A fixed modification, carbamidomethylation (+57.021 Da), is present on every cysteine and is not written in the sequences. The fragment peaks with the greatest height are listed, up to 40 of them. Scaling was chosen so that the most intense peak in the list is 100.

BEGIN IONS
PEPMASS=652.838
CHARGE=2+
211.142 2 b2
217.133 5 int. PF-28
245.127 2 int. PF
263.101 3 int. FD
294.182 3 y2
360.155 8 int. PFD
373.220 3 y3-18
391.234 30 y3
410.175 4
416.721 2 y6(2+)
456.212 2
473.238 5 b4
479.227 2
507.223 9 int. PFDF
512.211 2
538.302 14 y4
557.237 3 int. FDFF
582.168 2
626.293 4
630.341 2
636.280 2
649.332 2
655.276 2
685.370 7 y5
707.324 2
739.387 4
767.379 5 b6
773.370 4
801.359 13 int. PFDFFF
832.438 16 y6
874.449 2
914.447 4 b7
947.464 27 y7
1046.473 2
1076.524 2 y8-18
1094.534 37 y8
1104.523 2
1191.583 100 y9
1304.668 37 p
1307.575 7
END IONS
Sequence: LPFDFFFPFK - firm, 99%
Molecular formula: C71H89N11O13 | Calculated monoisotopic mass: 1303.6641 Da | Bond coverage: 8 of 9 | Protein: Tectonic-3 (Tctn3, Q8R2Q6) | Location: 555-564 | Species: Mus musculus | Precursor neutral mass: 1303.661 Da

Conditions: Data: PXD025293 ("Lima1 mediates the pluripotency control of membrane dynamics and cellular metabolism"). organism=Mus musculus. Proximity-biotinylated lysates (1 mg) digested with LysC/trypsin; biotinylated peptides enriched with anti-biotin antibody beads; C18 Stage tips; nanoElute C18 90 min gradient; timsTOF Pro positive mode PASEF. Sample conditions: treatment: proximity-dependent biotinylation of Lima1 interactors; extract: anti-biotin antibody enrichment of biotinylated peptides. Enzyme used for proteolysis: trypsin. Analysis was carried out on timsTOF Pro. Where isotope peaks gave a fragment's charge, it was converted to its singly charged m/z.